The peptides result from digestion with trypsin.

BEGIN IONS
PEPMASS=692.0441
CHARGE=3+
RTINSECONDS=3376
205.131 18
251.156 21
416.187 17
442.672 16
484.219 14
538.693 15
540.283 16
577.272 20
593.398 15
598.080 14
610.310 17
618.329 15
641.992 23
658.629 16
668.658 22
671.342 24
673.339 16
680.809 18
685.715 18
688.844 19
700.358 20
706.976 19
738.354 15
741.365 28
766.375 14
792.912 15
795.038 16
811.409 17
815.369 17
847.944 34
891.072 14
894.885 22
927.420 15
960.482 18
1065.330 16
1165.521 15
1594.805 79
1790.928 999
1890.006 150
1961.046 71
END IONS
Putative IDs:
* LAVPVINDRPDYKFELGK: fairly high, 90%
Elemental formula: C96H152N24O27; Monoisotopic mass: 2073.1259 Da; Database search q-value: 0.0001; Neutral mass: 2073.110 Da; Residues the ladder does not order: P4-V5, N7-K18
Explained peaks:
mz,ion
741.365,y12++
1594.805,y13
1790.928,y15
1890.006,y16
1961.046,y17
593.398,b6
618.329,y10-NH3++